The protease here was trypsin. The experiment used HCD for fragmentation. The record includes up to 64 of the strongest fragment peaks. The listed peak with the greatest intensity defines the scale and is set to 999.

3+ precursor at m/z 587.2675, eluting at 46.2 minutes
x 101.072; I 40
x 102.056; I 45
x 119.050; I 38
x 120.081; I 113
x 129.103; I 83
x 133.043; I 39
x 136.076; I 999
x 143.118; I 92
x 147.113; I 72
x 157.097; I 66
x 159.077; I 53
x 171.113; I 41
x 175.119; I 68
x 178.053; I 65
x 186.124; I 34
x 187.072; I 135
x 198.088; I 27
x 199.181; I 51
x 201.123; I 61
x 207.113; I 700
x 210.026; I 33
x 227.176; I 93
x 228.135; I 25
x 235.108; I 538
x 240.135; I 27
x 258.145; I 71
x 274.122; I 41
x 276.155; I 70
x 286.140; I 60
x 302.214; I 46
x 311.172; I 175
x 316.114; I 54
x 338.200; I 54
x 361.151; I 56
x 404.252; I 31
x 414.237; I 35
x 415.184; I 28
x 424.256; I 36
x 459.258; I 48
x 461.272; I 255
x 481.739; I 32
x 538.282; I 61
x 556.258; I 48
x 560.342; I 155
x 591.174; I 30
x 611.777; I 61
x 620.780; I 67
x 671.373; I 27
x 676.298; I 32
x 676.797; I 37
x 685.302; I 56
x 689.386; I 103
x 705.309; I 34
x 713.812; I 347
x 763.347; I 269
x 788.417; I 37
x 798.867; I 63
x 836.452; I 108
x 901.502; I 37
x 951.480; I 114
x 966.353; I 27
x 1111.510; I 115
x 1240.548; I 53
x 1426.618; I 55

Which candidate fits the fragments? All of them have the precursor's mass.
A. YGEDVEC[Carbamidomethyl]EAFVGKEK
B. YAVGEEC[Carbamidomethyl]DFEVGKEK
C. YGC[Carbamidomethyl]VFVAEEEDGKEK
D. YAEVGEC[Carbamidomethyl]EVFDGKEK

B, peptide YAVGEEC[Carbamidomethyl]DFEVGKEK.

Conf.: secure
Ions assigned: 147.113 -> y1; 276.155 -> y2; 404.252 -> y3; 461.272 -> y4; 560.342 -> y5; 689.386 -> y6; 836.452 -> y7; 951.480 -> y8; 1111.510 -> y9; 556.258 -> y9²⁺; 1240.548 -> y10; 620.780 -> y10²⁺; 685.302 -> y11²⁺; 1426.618 -> y12; 713.812 -> y12²⁺; 763.347 -> y13²⁺; 798.867 -> y14²⁺; 235.108 -> b2; 129.103 -> y1-H2O; 258.145 -> y2-H2O; 671.373 -> y6-H2O; 611.777 -> y10-H2O²⁺; 676.298 -> y11-H2O²⁺; 207.113 -> a2; 143.118 -> int. AV-CO; 157.097 -> int. VG; 159.077 -> int. GE-CO; 171.113 -> int. AV; 186.124 -> int. GK; 187.072 -> int. GE; 228.135 -> int. AVG; 286.140 -> int. VGE; 316.114 -> int. GEE; 414.237 -> int. EVGK; 415.184 -> int. VGEE; 102.056 -> imm E; 120.081 -> imm F; 133.043 -> imm C(cam); 136.076 -> imm Y; 676.797 -> y11-H2O²⁺ iso1